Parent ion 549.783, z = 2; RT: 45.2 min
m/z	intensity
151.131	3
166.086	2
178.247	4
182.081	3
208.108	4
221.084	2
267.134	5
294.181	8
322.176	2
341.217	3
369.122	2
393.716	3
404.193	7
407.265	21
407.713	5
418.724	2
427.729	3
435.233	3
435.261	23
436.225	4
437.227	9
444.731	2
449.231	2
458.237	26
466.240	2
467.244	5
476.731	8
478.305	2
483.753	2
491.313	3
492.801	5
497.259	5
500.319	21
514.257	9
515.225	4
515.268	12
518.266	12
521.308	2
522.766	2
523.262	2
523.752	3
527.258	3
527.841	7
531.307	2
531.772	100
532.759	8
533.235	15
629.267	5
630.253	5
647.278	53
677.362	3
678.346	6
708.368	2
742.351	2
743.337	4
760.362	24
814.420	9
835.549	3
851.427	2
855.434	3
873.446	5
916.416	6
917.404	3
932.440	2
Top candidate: QPILNEHTF
Estimated confidence: 99%
Close rivals: none
Modified residues: none
Monoisotopic mass: 1097.5506 Da
Share of listed intensity explained: 44%
Observed mass: 1097.551 Da
Interpreted peaks: 166.09 y1; 208.11 b2-H2O; 267.13 y2; 322.18 b3-NH3; 341.22 ILN internal; 404.19 y3; 407.71 b7-H2O++; 435.26 b4-NH3; 437.23 y7++; 458.24 b8-H2O++; 467.24 b8++; 515.23 y4-H2O; 533.24 y4; 629.27 y5-H2O; 630.25 y5-NH3; 647.28 y5; 677.36 b6-H2O; 678.35 b6-NH3; 742.35 y6-H2O; 743.34 y6-NH3; 760.36 y6; 814.42 b7-H2O; 855.43 y7-H2O; 873.45 y7

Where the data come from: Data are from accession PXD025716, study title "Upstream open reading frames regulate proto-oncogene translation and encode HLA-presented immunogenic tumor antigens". Taxon: Homo sapiens. Sample conditions: material: CD34-enriched hematopoietic progenitor cells from mobilized blood; clinical group: benign (no hematological malignancy); extract: HLA class I peptides (W6/32 immunoaffinity); method: nano-LC-MS/MS, Orbitrap Fusion Lumos, CID, positive. There was no protease digestion in this experiment. Fragmentation method: CID.